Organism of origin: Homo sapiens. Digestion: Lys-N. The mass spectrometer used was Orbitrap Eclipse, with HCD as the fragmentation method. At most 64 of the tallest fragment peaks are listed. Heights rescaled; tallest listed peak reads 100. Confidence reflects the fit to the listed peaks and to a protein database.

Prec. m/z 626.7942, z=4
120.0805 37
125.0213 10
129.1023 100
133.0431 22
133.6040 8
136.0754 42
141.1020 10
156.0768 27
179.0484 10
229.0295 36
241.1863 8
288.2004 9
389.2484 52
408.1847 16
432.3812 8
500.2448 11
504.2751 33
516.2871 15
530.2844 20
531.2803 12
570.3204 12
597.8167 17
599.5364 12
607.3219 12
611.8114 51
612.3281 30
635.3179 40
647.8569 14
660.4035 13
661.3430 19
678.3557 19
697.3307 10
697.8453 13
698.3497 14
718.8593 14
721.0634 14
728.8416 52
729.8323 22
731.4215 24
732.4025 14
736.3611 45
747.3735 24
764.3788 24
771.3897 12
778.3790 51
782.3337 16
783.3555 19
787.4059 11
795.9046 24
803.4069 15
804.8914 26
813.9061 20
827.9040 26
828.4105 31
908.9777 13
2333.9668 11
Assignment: KC(cam)SVIRDSLYVDGDC(cam)TMDIRT
Assignment confidence: 99%
Molecular formula: C102H170N30O37S3 | Monoisotopic mass: 2503.1505 Da | Precursor mass error: -1.1 ppm
Fragment assignments: Imm-C(cam) (133.0431); Imm-Y (136.0754); y(3) (389.2484); y(4) (504.2751); b(9) 2+ (530.2844); b(10) 2+ (611.8114); y(5) (635.3179); b(11) 2+ (661.3430); b(12) 2+ (718.8593); y(6) (736.3611); b(13) 2+ (747.3735); b(14) 2+ (804.8914)